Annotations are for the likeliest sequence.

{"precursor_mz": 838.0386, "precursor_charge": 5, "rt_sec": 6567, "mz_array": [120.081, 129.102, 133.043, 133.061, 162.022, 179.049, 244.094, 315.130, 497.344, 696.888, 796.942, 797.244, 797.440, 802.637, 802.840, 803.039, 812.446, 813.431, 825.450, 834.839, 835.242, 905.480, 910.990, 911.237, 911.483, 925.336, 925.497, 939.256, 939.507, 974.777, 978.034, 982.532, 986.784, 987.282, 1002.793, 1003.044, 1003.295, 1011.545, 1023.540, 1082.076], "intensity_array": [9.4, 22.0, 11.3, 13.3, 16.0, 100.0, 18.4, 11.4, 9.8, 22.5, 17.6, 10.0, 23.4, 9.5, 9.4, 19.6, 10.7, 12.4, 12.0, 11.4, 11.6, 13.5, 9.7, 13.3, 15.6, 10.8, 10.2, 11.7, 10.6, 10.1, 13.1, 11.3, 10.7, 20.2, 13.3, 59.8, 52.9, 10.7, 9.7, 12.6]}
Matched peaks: 179.049 -> y1, 812.446 -> y7, 244.094 -> b2, 315.130 -> b3, 696.888 -> b11^2, 796.942 -> b13^2, 825.450 -> b14^2, 925.497 -> b16^2, 1082.076 -> b19^2, 911.483 -> b24^3, 1023.540 -> y9-NH3, 120.081 -> imm(F), 133.043 -> imm(C(cam)), 797.440 -> b13^2 M+1
Top hit: DQALELRKYFKSLGAEIAEEKSPKGIEDDLHKIVGVC(+57.02)
Est. probability: 0.90
Mods: carbamidomethylation on C37; Molecular formula: C185H301N49O59S; Calculated mass: 4185.1780 Da; Error: -5.1 ppm; Bonds covered: 10 of 36; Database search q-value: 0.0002; From protein: Eukaryotic translation initiation factor 3 subunit M (LOC113508254, A0A7E5X1G5); Organism: Trichoplusia ni; Stretches of unproven order: D1-Q2, L4-K11, S12-L13, A15-E16, I17-E19, E20-K24, G25-L30, H31-V36

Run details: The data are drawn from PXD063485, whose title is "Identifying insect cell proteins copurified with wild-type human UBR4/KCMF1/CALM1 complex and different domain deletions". The biological source of the sample is Trichoplusia ni. The proteins underwent Asp-N digestion. For these measurements the instrument was Orbitrap Exploris 480 and fragmentation was done by HCD.